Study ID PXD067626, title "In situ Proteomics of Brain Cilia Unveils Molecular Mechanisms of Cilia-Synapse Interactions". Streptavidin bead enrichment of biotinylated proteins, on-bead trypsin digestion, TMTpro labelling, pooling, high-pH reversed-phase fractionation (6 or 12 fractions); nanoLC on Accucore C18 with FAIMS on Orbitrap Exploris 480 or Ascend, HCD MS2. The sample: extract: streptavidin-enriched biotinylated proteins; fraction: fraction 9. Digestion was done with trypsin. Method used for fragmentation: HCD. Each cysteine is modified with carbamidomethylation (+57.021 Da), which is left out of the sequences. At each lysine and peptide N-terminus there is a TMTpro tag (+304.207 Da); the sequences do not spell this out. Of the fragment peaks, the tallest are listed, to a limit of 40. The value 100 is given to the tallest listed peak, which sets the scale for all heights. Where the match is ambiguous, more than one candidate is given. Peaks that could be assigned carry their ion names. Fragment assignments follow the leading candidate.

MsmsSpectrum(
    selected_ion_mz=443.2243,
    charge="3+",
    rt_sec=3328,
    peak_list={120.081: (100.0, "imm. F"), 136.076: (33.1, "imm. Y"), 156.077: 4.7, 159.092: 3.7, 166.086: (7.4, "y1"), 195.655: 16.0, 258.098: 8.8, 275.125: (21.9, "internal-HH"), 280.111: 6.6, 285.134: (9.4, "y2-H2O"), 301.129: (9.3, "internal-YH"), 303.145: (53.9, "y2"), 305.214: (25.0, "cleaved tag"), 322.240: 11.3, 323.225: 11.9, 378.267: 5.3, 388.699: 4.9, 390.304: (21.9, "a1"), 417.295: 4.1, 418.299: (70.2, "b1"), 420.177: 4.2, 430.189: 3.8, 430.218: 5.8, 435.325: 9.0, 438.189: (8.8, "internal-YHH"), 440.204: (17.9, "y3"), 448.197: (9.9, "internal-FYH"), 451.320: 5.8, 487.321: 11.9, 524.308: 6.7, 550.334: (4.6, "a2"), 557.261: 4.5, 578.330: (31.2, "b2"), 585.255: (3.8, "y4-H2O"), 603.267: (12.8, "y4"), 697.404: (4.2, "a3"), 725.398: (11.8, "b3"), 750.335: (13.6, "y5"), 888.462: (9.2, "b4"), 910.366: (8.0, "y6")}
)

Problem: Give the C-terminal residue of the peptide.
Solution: F (phenylalanine).

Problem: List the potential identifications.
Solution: ICFYHHF
Certainty: 0.99